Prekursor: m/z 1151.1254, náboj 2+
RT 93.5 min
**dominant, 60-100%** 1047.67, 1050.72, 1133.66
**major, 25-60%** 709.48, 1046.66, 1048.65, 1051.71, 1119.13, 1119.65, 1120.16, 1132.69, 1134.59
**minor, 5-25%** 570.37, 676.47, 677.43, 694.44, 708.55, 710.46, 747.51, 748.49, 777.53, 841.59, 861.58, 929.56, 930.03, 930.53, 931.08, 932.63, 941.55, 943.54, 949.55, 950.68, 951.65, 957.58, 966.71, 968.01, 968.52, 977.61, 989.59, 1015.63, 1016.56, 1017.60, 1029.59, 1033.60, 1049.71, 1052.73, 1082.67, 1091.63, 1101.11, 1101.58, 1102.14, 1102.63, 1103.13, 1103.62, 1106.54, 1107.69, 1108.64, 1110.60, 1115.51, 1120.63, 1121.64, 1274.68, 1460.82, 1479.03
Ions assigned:
mz,ion
841.59,y4
1082.67,y6 +QI
676.47,b3 +[+304.2054]-LEE
747.51,b4 +A
861.58,b6 +GG
932.63,b7 +A
1033.60,b8 +T
1460.82,b12
694.44,y3-H2O
1015.63,b8-H2O
1102.63,b9-H2O
Candidate sequences: {"[+304.2054]-LEEAGGATSVQIEM[+15.9949]NK[+304.2054]": 0.90}
Mods: an iTRAQ 8-plex tag on the N-terminus, oxidation on M14 and an iTRAQ 8-plex tag on K16 | Formula: C83[13C]14H165N25[15N]2O34S | Monoisotopic mass: 2300.2143 Da | Precursor mass error: +9.5 ppm | Explained intensity: 9% | Cleavages seen: 7 of 15 | Measured neutral mass: 2300.236 Da | Order not shown by the fragments: L1-E3, S9-V10, Q11-I12, E13-K16

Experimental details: The material is from Rattus norvegicus. Experimental condition: strain: Sprague Dawley; material: primary neonatal cardiomyocytes; treatment: anti-Flag immunoprecipitation; medium: DMEM/F12 with 10% fetal bovine serum; mixed conditions: 3 Flag-MEF2A transfected and 3 non-transfected control IPs. Digested with trypsin. How were the spectra acquired? On Orbitrap Fusion, using CID. Low-resolution MS/MS; allow 0.5 m/z on fragment masses.